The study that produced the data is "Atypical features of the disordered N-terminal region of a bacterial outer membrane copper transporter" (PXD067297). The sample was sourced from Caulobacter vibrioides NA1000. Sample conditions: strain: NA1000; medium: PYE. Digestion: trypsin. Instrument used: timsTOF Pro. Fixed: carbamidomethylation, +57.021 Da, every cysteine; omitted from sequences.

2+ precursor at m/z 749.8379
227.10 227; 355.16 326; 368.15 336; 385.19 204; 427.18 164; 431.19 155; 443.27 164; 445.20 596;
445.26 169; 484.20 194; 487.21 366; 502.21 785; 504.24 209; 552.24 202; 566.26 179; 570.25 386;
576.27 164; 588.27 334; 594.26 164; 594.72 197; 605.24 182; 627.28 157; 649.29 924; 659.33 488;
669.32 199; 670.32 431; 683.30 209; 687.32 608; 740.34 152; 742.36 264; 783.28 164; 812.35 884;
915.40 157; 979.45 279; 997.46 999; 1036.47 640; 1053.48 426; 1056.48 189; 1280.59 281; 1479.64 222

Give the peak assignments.
y4 at 445.20 | y5 at 502.21 | y6 at 649.29 | y7 at 812.35 | b6 at 487.21 | b7 at 588.27 | b8 at 687.32 | b10 at 997.46 | b13 at 1280.59 | y4-H2O at 427.18 | y5-H2O at 484.20 | b7-H2O at 570.25 | b8-H2O at 669.32 | b10-H2O at 979.45 | b11-H2O at 1036.47 | a8 at 659.33 | int(GPEA) at 355.16 | int(FGPE) at 431.19

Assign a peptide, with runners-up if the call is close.
SAGVGDTVYFGPEAE 99%